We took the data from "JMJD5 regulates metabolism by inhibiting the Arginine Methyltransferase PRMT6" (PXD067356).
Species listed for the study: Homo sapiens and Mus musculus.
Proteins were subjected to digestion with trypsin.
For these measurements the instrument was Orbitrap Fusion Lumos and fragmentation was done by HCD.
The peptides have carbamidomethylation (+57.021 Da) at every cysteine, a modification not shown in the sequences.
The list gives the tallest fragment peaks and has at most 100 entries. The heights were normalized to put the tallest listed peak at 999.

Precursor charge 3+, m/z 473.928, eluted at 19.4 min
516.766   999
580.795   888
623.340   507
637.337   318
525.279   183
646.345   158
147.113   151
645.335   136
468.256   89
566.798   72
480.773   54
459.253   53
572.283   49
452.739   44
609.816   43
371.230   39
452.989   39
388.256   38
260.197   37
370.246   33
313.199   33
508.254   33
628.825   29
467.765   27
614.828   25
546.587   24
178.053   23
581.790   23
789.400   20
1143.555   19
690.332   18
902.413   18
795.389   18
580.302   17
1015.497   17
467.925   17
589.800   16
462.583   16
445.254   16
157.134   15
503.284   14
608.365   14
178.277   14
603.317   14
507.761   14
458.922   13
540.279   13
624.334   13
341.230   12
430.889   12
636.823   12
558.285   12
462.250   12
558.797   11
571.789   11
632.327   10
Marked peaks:
* 147.113 = y1 +K
* 260.197 = y2 +L
* 388.256 = y3 +Q
* 503.284 = y4 +D
* 632.327 = y5 +E
* 795.389 = y6 +Y
* 540.279 = y8++ +QR
* 341.230 = b3 +LAR
* 313.199 = b5++ +QR
* 459.253 = b7++ +YE
* 516.766 = b8++ +D
* 580.795 = b9++ +Q
* 637.337 = b10++ +L
* 370.246 = y3-H2O
* 371.230 = y3-NH3
* 609.816 = y9-NH3++
* 645.335 = y10-NH3++
* 608.365 = b5-NH3
* 1015.497 = b8-NH3
* 507.761 = b8-H2O++
* 508.254 = b8-NH3++
* 1143.555 = b9-NH3
* 571.789 = b9-H2O++
* 572.283 = b9-NH3++
* 628.825 = b10-NH3++
* 157.134 = a2
* 467.925 = p-H2O+++
* 468.256 = p-NH3+++
First choice: LARQRYEDQLK (0.99)
Modified residues: none
Chemical formula: C61H102N20O19
Theoretical neutral mass: 1418.7630 Da
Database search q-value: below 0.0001
Observed mass: 1418.762 Da
Order not fixed by the main ion series: L1-R3, Q4-R5